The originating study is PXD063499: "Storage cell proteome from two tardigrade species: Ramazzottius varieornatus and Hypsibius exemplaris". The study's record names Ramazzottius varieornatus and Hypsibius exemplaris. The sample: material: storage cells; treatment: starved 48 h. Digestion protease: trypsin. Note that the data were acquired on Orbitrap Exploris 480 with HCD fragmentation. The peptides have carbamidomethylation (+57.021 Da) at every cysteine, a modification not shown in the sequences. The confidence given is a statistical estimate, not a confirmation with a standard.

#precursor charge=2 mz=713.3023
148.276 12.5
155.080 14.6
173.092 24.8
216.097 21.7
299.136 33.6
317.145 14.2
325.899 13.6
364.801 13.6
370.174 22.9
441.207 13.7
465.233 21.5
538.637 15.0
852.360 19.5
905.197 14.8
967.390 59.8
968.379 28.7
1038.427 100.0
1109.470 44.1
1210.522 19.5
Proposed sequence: SGATAADEEEGSSSK
Reliability: strong, 90%
Modified residues: none
Formula: C54H88N16O29
Cleavages seen: 6 of 14
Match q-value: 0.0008
Protein: Uncharacterized protein (BV898_06842, A0A1W0WVI5)
Residues: 627-641
Order not shown by the fragments: S1-A3, G11-K15
Peak assignments: 173.092 = internal AT, 216.097 = b3, 299.136 = b4-H2O, 317.145 = b4, 370.174 = b5-H2O, 441.207 = b6-H2O, 465.233 = y5, 852.360 = y8, 967.390 = y9, 1038.427 = y10, 1109.470 = y11, 1210.522 = y12